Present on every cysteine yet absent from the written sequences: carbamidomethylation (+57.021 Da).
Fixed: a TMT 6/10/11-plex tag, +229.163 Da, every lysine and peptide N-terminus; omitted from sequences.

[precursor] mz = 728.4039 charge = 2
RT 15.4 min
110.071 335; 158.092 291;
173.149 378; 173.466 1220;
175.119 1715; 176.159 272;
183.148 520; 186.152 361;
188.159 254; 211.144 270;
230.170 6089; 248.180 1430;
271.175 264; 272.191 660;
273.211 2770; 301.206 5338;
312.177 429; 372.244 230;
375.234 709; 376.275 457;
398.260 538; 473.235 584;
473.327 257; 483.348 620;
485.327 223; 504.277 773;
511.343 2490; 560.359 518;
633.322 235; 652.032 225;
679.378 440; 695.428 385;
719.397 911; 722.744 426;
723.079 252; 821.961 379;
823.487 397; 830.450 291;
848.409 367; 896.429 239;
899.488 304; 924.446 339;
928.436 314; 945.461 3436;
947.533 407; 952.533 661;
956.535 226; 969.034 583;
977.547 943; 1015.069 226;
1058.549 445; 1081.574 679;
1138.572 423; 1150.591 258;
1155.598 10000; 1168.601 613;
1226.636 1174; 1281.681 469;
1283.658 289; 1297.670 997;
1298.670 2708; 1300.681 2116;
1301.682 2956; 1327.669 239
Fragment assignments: y1 +R 175.119 | y3 +SL 375.234 | y4 +E 504.277 | y5 +E 633.322 | y7 +SQ 848.409 | y8 +P 945.461 | y8++ 473.235 | y9 +L 1058.549 | y10 +P 1155.598 | b1 +A 301.206 | b2 +P 398.260 | b3 +L 511.343 | b5 +PS 695.428 | b6 +Q 823.487 | b7 +E 952.533 | b8 +E 1081.574 | b9 +S 1168.601 | b10 +L 1281.681 | y1-NH3 158.092 | y2-NH3 271.175 | y8-NH3 928.436 | y10-NH3 1138.572 | b9-H2O 1150.591 | a1 273.211 | a3 483.348 | p-H2O++ 719.397 | PL-CO internal 183.148 | PL internal 211.144 | intact tag 230.170
Match: APLPSQEESLR (prob. 99%)
Mods: only the fixed ones
Molecular formula: C60[13C]4H107N16[15N]O21
Calculated mass: 1454.7932 Da
Protein match: Polyadenylation factor subunit 2 (CTHT_0069460, G0SHB8)
Protein positions: 646-656
Species: Chaetomium thermophilum

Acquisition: Species sampled: Thermochaetoides thermophila. Recorded for this sample: strain: CGMCC 3.17990; material: mycelium; medium: CCM medium; time: 3 days growth; temperature: 30, 50 and 55 °C mixed in one TMT set; fraction: 10. Protease for the digest: trypsin. Recorded with HCD fragmentation (instrument: Q Exactive Plus).